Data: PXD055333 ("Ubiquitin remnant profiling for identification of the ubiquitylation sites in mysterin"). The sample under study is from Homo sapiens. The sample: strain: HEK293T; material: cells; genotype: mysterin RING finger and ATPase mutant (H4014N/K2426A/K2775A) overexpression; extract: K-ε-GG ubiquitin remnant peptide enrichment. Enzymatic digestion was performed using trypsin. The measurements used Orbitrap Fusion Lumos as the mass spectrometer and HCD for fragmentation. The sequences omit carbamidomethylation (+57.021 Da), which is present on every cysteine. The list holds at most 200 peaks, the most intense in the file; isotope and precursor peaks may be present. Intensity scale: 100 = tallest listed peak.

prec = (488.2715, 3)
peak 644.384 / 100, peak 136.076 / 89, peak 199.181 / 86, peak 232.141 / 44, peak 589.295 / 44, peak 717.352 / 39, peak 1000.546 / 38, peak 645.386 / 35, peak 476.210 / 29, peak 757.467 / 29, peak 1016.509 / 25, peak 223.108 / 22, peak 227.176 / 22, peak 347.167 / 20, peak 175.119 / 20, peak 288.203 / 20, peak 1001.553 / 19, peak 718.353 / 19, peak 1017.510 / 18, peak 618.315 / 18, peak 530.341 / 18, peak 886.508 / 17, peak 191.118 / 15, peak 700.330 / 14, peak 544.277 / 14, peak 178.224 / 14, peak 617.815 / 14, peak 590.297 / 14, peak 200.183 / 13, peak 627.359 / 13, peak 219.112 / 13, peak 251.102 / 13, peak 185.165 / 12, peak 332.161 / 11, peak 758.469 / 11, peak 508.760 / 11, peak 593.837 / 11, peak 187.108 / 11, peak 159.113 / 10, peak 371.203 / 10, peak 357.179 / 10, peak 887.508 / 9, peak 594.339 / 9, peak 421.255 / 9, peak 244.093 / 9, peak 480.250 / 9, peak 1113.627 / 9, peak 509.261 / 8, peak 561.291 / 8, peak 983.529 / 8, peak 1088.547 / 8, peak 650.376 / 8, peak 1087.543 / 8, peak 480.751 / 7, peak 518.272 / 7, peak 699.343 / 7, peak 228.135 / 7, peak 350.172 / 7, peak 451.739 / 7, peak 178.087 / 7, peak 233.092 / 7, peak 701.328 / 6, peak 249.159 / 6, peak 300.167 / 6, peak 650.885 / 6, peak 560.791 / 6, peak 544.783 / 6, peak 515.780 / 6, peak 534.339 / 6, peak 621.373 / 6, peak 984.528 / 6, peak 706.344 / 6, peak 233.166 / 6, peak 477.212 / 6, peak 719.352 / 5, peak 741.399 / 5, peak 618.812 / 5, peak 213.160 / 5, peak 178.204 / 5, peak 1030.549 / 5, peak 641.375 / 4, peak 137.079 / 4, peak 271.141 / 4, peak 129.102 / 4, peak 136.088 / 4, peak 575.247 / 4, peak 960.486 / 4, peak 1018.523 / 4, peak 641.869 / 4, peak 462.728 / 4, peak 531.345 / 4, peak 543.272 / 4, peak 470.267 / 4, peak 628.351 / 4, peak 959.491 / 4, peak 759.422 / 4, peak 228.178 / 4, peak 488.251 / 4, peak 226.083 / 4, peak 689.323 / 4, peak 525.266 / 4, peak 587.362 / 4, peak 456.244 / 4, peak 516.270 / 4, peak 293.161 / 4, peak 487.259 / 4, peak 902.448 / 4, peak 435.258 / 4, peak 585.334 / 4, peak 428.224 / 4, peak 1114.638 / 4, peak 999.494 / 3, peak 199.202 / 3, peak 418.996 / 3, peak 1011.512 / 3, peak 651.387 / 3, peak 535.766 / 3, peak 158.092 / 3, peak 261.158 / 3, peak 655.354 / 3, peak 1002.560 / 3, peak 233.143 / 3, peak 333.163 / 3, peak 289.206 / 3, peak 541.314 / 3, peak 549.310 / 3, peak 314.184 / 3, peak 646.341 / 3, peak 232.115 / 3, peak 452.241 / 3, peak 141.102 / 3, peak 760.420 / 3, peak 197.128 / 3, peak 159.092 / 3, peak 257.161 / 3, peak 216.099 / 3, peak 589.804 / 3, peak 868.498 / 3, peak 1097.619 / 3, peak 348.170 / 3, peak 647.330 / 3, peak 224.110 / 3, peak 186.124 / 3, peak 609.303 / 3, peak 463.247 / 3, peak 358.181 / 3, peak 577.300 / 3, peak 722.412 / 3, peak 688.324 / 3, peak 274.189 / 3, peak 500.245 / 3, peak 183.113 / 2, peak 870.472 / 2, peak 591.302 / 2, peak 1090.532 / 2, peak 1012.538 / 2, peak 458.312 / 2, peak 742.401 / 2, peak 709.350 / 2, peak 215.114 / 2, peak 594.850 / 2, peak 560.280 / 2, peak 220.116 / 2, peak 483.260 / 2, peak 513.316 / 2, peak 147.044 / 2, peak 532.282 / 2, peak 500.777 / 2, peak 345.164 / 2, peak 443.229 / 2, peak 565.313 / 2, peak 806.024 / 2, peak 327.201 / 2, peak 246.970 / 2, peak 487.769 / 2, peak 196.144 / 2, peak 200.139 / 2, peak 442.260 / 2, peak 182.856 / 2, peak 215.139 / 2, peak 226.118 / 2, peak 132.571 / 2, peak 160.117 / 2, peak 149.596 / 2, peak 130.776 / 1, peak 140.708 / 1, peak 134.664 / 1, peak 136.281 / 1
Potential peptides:
  YSVINEINK[GG]IR (prob. 0.99)
Modifications: a diglycine remnant of ubiquitin on K9
Precursor mass error: -0.9 ppm
Explained intensity: 37%
Backbone bonds with an ion: 10 of 10
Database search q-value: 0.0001
From protein: E3 ubiquitin-protein ligase RNF213 (RNF213, Q63HN8)
Protein positions: 3396-3406
Residues the ladder does not order: none
Ion assignments:
175.119	y1
288.203	y2
530.341	y3
644.384	y4
757.467	y5
886.508	y6
1000.546	y7
500.777	y7^2+
1113.627	y8
650.376	y10^2+
251.102	b2
350.172	b3
577.300	b5
706.344	b6
158.092	y1-NH3
513.316	y3-NH3
257.161	y3-NH3^2+
627.359	y4-NH3
314.184	y4-NH3^2+
868.498	y6-H2O
983.529	y7-NH3
641.375	y10-H2O^2+
233.092	b2-H2O
332.161	b3-H2O
688.324	b6-H2O
223.108	a2
327.201	internal-VIN
357.179	internal-INE
456.244	internal-VINE
136.076	Imm-Y
137.079	Imm-Y isotope
224.110	a2 isotope
289.206	y2 isotope
333.163	b3-H2O isotope
358.181	internal-INE isotope
531.345	y3 isotope
645.386	y4 isotope
758.469	y5 isotope
887.508	y6 isotope
984.528	y7-NH3 isotope
1001.553	y7 isotope
1002.560	y7 2nd isotope
1114.638	y8 isotope